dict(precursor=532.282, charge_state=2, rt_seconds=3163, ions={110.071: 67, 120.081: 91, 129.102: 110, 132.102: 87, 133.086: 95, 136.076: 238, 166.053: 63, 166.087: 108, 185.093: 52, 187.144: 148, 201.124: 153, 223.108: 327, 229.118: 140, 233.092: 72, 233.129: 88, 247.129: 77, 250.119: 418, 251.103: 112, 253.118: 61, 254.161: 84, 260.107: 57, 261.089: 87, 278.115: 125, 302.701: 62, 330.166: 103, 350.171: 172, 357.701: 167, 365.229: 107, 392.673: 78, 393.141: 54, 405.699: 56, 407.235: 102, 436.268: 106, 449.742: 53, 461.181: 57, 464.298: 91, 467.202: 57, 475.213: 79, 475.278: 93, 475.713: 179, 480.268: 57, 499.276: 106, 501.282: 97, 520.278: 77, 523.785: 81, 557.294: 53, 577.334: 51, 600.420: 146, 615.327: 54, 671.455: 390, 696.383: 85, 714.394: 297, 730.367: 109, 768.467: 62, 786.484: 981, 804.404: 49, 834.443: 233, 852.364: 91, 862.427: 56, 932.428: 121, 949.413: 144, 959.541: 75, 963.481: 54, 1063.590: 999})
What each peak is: 110.071 H immonium, 120.081 F immonium, 136.076 Y immonium, 166.087 y1, 223.108 a2, 233.092 b2-H2O, 251.103 b2, 253.118 y2, 350.171 b3, 357.701 b6++, 365.229 int. VHK, 407.235 y7++, 449.742 b8++, 464.298 int. VHKV, 577.334 y5, 615.327 b5, 696.383 b6-H2O, 714.394 b6
Possible sequences:
1) SYVHKVPSF [high, 99%]
Theoretical neutral mass: 1062.5498 Da; Bond coverage: 7 of 8; Taxon: Homo sapiens; Neutral mass: 1062.549 Da; Residues the ladder does not order: S1-Y2

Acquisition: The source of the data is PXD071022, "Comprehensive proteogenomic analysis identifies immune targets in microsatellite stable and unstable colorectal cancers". Sample origin: Homo sapiens. Experimental condition: material: primary tumor tissue (sigmoid colon); clinical group: colon adenocarcinoma; extract: HLA class I peptides (W6/32 immunoprecipitation). Protease treatment was omitted before the peptides were measured. Mass spectrometer used: Orbitrap Ascend.